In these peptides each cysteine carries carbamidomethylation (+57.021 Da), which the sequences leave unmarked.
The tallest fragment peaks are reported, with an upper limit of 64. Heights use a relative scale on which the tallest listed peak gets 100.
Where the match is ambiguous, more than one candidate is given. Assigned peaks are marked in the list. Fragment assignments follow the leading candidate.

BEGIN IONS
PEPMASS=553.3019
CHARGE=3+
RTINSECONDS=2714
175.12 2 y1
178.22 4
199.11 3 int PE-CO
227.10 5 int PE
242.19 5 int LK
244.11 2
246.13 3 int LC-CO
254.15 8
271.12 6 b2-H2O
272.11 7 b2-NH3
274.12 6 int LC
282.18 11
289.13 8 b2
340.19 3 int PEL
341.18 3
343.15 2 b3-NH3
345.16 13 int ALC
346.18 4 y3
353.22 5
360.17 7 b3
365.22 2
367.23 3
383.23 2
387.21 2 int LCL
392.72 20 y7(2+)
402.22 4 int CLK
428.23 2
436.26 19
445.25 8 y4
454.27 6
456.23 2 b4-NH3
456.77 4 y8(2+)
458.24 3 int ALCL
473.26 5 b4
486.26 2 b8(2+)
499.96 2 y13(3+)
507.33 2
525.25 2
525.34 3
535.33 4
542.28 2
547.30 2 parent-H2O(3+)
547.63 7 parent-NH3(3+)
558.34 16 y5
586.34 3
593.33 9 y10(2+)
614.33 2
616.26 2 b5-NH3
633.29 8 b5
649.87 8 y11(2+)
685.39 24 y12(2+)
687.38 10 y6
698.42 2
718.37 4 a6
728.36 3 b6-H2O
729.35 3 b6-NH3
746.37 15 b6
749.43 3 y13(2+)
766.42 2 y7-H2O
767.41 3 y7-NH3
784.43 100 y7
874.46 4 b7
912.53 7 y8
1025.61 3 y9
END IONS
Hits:
1. CKALCLKPELVNGR: low
2. CKALCLKPEIVNGR: low
Measured neutral mass: 1656.884 Da

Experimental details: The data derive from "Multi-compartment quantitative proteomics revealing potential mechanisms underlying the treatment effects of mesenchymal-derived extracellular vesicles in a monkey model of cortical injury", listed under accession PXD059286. The sample originates from Macaca mulatta. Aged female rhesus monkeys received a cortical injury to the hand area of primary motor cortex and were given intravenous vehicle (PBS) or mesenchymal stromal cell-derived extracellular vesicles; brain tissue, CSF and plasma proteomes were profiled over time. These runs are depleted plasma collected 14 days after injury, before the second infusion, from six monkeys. The sample: material: depleted plasma; health: cortical injury of primary motor cortex; time: 14 days after injury (before second infusion). The protease used was trypsin. The spectra come from Orbitrap Fusion Lumos, and fragmentation was by HCD.